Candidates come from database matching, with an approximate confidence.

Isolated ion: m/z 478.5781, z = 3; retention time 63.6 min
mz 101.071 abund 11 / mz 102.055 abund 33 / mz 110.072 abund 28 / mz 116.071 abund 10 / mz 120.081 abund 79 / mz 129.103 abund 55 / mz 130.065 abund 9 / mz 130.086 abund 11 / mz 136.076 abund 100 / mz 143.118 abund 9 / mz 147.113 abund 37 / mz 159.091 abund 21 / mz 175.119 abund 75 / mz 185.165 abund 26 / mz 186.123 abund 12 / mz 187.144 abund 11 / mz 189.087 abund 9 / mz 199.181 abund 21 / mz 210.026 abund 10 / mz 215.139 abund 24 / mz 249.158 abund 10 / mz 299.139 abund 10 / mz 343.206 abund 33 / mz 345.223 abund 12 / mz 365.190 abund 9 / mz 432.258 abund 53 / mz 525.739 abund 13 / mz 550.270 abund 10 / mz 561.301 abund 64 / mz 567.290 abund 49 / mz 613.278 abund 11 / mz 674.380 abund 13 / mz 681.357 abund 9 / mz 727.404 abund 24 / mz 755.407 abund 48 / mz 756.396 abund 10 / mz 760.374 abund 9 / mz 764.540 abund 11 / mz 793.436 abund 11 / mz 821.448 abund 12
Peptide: TNM[+15.9949]HIFIESGLR
Estimated confidence: secure, 99%
Other candidates: n/a
Mods: oxidation on M3 | Theoretical neutral mass: 1432.7133 Da | Mass error: -0.6 ppm | Matched intensity: 38% | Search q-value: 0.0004 | Protein match: Small subunit processome component 20 homolog (Utp20, Q5XG71) | Residues: 2078-2089 | Measured neutral mass: 1432.712 Da | Stretches of unproven order: T1-I5, G10-L11
Peak identities: y1 (175.119), y3 (345.223), y4 (432.258), y5 (561.301), y6 (674.380), y7 (821.448), b5 (613.278), Imm-E (102.055), Imm-H (110.072), Imm-F (120.081)

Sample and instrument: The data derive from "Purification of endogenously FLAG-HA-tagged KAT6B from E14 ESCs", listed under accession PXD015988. Sample source (organism): Mus musculus. Proteins were proteolysed with trypsin. Data were collected with HCD fragmentation on Orbitrap Fusion Lumos.